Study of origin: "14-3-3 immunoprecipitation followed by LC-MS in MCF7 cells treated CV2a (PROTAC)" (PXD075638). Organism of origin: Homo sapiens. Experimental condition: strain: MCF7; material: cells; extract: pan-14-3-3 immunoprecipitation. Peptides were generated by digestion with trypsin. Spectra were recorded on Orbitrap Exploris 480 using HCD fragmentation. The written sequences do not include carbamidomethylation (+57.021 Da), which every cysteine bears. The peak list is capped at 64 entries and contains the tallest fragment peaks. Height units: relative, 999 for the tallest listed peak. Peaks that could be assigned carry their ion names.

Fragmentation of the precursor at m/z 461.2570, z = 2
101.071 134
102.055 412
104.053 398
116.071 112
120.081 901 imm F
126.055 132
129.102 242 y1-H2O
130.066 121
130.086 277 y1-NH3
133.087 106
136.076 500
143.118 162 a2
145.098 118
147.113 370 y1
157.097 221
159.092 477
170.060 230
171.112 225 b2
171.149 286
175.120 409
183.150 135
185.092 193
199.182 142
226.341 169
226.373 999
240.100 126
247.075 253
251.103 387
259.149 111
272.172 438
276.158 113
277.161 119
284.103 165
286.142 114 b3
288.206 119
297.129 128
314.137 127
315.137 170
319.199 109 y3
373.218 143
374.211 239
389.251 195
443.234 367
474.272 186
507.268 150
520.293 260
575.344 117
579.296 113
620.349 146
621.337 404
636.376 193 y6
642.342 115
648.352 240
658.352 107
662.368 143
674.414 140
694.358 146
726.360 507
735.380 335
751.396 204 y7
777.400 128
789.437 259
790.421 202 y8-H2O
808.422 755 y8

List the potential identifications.
1) IGDFGLATK [0.99]

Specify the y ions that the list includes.
y1, y3, y6, y7 and y8.

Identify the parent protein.
Serine/threonine-protein kinase PLK1 (PLK1, P53350), residues 192 to 200.